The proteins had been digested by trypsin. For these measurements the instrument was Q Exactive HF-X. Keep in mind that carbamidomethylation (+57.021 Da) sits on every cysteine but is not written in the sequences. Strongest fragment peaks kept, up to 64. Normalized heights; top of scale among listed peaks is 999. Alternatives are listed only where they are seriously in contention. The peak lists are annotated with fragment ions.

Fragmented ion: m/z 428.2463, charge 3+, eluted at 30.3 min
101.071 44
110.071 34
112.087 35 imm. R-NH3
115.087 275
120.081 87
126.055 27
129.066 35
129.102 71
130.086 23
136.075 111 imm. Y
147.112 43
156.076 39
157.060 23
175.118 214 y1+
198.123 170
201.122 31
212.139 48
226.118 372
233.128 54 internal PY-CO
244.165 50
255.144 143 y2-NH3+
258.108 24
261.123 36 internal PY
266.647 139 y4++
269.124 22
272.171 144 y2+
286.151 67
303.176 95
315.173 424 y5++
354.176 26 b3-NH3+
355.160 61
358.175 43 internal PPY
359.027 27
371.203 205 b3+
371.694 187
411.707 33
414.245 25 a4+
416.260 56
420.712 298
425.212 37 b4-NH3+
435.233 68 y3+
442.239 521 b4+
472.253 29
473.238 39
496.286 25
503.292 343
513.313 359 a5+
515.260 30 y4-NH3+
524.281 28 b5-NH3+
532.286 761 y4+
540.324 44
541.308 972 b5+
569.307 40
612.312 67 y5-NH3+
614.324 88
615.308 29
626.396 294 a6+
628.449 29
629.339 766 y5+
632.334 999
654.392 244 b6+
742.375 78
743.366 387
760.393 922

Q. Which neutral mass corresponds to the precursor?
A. 1281.717 Da, i.e. (m/z − 1.00728) × 3.

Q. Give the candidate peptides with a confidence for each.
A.
  RVDAVIPPYPR	99%

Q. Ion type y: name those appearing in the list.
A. y1, y2, y3, y4 and y5.

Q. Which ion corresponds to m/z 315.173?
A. The signal at m/z 315.173 is annotated y5++: the last 5 residues (PPYPR), charge 2+.